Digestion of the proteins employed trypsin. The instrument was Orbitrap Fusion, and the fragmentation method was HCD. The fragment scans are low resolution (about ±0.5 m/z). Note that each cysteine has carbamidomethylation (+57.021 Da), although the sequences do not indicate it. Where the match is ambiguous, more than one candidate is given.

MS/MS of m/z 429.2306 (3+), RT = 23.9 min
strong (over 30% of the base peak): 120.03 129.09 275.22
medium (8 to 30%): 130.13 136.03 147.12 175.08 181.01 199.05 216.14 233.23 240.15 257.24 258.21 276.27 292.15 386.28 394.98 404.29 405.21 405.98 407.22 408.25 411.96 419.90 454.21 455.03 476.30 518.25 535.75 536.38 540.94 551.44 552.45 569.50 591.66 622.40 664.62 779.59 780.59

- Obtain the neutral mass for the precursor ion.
  By the relation M = (m/z − 1.00728) × 3, M is 1284.670 Da.

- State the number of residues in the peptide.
  10 amino acid residues.

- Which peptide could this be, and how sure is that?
  SQYKDIFEKK
Match confidence: 0.99

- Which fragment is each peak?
  y1	147.12
y2	275.22
y3	404.29
y4	551.44
y6	779.59
y7^2	454.21
y8^2	535.75
b2	216.14
b5	622.40
y1-H2O	129.09
y2-H2O	257.24
y2-NH3	258.21
y3-H2O	386.28
imm(F)	120.03
imm(Y)	136.03
y4 M+1	552.45
y6 M+1	780.59

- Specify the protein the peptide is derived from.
  Dihydrolipoyllysine-residue succinyltransferase component of 2-oxoglutarate dehydrogenase complex (odhB, A0AAX3WJI1), residues 255 to 264 (shared; other genes: 2).

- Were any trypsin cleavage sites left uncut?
  2 skipped, after K4 and K9.

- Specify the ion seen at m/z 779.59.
  The annotation at m/z 779.59 is y6, which stands for the last 6 residues (DIFEKK), charge 1+.

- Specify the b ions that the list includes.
  b2 and b5.